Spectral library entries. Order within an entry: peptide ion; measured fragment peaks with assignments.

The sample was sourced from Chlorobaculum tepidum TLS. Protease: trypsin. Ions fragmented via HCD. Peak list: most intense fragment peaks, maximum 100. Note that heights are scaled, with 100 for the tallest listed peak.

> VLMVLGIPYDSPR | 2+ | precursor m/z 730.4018
(734.346, 100) <y(6)>
(904.451, 91) <y(8)>
(213.160, 70) <b(2)>
(1017.535, 68) <y(9)>
(344.200, 46) <b(3)>
(359.204, 44) <y(3)>
(185.165, 35) <a(2)>
(973.509, 32)
(1116.603, 24) <y(10)>
(1159.609, 21)
(1247.643, 20) <y(11)>
(299.179, 18)
(203.121, 18) <internal MV-CO>
(631.356, 17)
(484.288, 16)
(847.428, 14) <y(7)>
(1072.579, 12)
(858.481, 11)
(717.321, 11) <y(6)-NH3>
(231.116, 10) <internal MV>
(900.481, 10)
(397.256, 10)
(270.182, 10) <internal VLG>
(443.269, 9) <b(4)>
(1347.667, 9)
(401.222, 9) <internal MVLG>
(245.132, 8) <internal LM>
(584.319, 8)
(471.235, 8)
(338.182, 7)
(415.273, 7) <a(4)>
(272.172, 7) <y(2)>
(500.290, 6)
(255.145, 6) <y(2)-NH3>
(302.154, 6)
(514.306, 6)
(201.123, 6)
(225.098, 5)
(486.312, 5)
(463.182, 5) <internal PYDS>
(320.172, 5)
(260.197, 5)
(580.309, 5)
(383.266, 5) <internal VLGI>
(258.091, 5)
(700.470, 5)
(281.223, 5)
(899.979, 5)
(312.228, 5)
(251.150, 5)
(187.144, 5)
(343.161, 5)
(827.405, 5)
(244.093, 4)
(375.169, 4)
(215.139, 4)
(457.284, 4) <internal LMVL>
(714.322, 4)
(482.335, 4)
(326.245, 4)
(841.451, 4)
(357.160, 4)
(443.241, 4)
(339.203, 4)
(258.145, 4)
(585.378, 4)
(276.101, 4)
(226.119, 4)
(389.185, 4)
(412.262, 4)
(302.135, 4)
(200.139, 4)
(298.140, 4)
(355.271, 4)
(223.155, 4)
(887.428, 4) <y(8)-NH3>
(529.260, 3)
(627.390, 3)
(367.677, 3) <y(6)^2+>
(189.069, 3)
(721.878, 3)
(1174.546, 3)
(185.092, 3) <internal SP>
(228.134, 3)
(197.128, 3)
(511.332, 3)
(474.232, 3) <y(4)>
(227.102, 3)
(1290.642, 3)
(851.954, 3)
(956.476, 3)
(556.320, 3)
(183.113, 3)
(372.168, 3)
(371.174, 3)
(453.225, 3)
(645.827, 3)
(235.107, 3)
(398.249, 3)
(350.146, 3)
Conf.: 0.99

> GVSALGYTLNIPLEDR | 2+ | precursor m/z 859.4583
(1290.667, 100) <y(11)>
(629.325, 60) <y(5)>
(1070.583, 46) <y(9)>
(297.156, 27) <b(4)-H2O>
(856.452, 27) <y(7)>
(1233.649, 27) <y(10)>
(969.536, 22) <y(8)>
(226.118, 21) <b(3)-H2O>
(290.146, 20) <y(2)>
(1158.598, 16)
(1126.577, 16)
(361.151, 15)
(1403.748, 15) <y(12)>
(1239.665, 13)
(315.166, 11) <b(4)>
(742.407, 11) <y(6)>
(1181.623, 11)
(1125.574, 10)
(612.300, 10) <y(5)-NH3>
(329.182, 10) <internal TLN>
(387.274, 10)
(300.155, 9)
(287.171, 9) <a(4)>
(965.535, 9)
(244.129, 9) <b(3)>
(533.327, 8)
(278.113, 8)
(1238.658, 8)
(877.425, 7)
(1561.820, 7) <y(14)>
(1439.775, 7)
(250.118, 7)
(966.525, 6)
(680.398, 6)
(569.296, 6)
(1024.527, 6)
(694.546, 6)
(365.220, 6)
(1002.267, 6)
(462.202, 6)
(1001.978, 6)
(230.114, 5)
(1093.593, 5)
(1124.583, 5)
(383.227, 5)
(778.442, 5)
(1272.662, 5) <y(11)-H2O>
(304.131, 5)
(228.134, 5) <internal LN>
(346.177, 5)
(197.128, 5)
(229.118, 5)
(360.815, 5)
(183.113, 5)
(410.239, 5) <b(5)-H2O>
(1002.151, 5)
(360.837, 5)
(758.149, 5)
(746.068, 5)
(243.133, 5) <internal LE>
(212.103, 5)
(187.071, 5)
(281.894, 4)
(252.135, 4)
(315.079, 4)
(396.710, 4)
(378.467, 4)
Conf.: 0.99